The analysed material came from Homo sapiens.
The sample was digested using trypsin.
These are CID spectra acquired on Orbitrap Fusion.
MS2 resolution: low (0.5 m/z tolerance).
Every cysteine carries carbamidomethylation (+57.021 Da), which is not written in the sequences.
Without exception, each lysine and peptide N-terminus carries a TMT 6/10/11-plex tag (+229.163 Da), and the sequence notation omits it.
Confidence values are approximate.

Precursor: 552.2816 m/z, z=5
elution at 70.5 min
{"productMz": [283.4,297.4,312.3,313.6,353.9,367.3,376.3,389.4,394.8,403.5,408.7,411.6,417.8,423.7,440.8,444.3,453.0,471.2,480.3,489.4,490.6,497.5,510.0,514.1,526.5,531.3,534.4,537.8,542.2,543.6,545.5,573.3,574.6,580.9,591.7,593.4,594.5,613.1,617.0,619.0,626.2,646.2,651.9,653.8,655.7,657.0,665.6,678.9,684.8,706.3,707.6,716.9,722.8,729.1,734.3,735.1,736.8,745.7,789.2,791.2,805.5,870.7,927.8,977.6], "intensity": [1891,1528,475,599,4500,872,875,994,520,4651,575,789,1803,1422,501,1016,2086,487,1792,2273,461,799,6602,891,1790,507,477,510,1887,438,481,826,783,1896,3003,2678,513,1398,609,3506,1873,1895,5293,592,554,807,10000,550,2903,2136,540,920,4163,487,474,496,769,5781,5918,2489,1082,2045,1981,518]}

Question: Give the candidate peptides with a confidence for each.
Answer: HLILVVNYSCPNHYEDYVHR
Conf.: near certain, 99%

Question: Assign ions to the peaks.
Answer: [(665.6, "y10^2"), (510.0, "b7^2"), (789.2, "y12^2"), (745.7, "y11^2"), (651.9, "y15^3"), (403.5, "b5^2"), (353.9, "b4^2"), (619.0, "y14^3"), (591.7, "b8^2"), (593.4, "b3"), (453.0, "b6^2"), (870.7, "y13^2"), (927.8, "y14^2"), (580.9, "y13^3"), (480.3, "b2"), (526.5, "y12^3"), (297.4, "b3^2"), (805.5, "b5"), (367.3, "b1"), (617.0, "y9^2"), (594.5, "b3+i"), (312.3, "y2")]

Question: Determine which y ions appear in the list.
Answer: y2, y9, y10, y11, y12, y13, y14 and y15.